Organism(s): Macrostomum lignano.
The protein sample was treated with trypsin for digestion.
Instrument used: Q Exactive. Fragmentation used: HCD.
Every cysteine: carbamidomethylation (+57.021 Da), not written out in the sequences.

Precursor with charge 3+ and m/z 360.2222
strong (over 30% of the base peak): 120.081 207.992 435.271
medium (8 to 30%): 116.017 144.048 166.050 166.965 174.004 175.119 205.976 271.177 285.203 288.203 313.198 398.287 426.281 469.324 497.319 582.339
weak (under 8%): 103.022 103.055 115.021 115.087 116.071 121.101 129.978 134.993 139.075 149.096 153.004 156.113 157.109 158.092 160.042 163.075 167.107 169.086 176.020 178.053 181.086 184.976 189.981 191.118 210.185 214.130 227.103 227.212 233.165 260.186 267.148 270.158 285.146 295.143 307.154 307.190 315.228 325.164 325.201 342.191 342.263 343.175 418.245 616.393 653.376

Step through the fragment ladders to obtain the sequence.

Precursor: m/z 360.2222; charge: 3+; neutral mass: 1077.645 Da.

The y ions, taken from the C-terminus, build up from water plus a proton (19.018):
y1 175.119: +156.101 = R
y2 288.203: +113.084 = L/I
y3 435.271: +147.068 = F
y4 582.339: +147.068 = F
y5 653.376: +71.037 = A
End of the y ladder to MH+: 425.28 = a gap, left open

The b series goes from the N-terminus, and its starting value is a proton (1.007):
b2 214.130: +213.123 = a mass that would fit G + R, or N + V
b3 313.198: +99.068 = V
b4 426.281: +113.083 = L/I
b5 497.319: +71.038 = A

The steps fix (213.123 Da)VLAFFLR, where a mass stands for residues that they leave open. Any L could be I.

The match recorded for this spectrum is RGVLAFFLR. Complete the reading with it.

213.123 Da is RG, whose residues add up to 213.123.
Total: 1077.645 Da calculated, 1077.645 Da from the precursor.

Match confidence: 99%
Fragment matches:
120.081: imm(F)
157.109: y1-H2O
158.092: y1-NH3
175.119: y1
214.130: b2
267.148: internal FF-CO
271.177: y2-NH3
285.203: a3
288.203: y2
295.143: internal FF
313.198: b3
398.287: a4
418.245: y3-NH3
426.281: b4
435.271: y3
469.324: a5
497.319: b5
582.339: y4
653.376: y5